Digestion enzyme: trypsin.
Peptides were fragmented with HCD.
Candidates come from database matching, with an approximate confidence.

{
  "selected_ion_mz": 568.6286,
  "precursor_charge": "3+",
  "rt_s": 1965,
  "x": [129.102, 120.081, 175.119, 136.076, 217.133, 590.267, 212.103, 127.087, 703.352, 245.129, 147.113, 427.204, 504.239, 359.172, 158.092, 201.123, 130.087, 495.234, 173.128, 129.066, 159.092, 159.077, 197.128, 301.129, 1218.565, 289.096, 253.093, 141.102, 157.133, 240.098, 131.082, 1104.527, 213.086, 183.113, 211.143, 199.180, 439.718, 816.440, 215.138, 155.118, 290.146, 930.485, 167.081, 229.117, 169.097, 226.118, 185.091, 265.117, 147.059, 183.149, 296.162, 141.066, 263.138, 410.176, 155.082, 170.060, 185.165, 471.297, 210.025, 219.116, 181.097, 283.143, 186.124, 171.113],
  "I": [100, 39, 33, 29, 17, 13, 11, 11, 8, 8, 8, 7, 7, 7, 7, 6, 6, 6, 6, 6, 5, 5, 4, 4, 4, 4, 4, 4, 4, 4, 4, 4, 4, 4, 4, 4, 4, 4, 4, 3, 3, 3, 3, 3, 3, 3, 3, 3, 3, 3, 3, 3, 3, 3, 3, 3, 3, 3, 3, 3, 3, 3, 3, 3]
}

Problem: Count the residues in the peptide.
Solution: A total of 13 residues.

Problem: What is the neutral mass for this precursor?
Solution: Computed: 1702.864 Da. Method: (m/z − 1.00728) × 3.

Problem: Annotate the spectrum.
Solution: 175.119 = y1 +R | 290.146 = y2 +D | 427.204 = y3 +H | 590.267 = y4 +Y | 703.352 = y5 +L | 816.440 = y6 +L | 930.485 = y7 +N | 1104.527 = y8 +C[+71.0371] | 1218.565 = y9 +N | 158.092 = y1-NH3 | 410.176 = y3-NH3 | 359.172 = int. PFN | 120.081 = immonium F | 136.076 = immonium Y

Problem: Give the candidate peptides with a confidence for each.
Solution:
1. LKPFNC[+71.0371]NLLYHDR: 0.90

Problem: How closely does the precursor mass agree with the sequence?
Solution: Error +1.5 ppm vs. calculated m/z 568.6277.

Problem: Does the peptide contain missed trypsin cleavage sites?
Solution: Missed cleavages: none.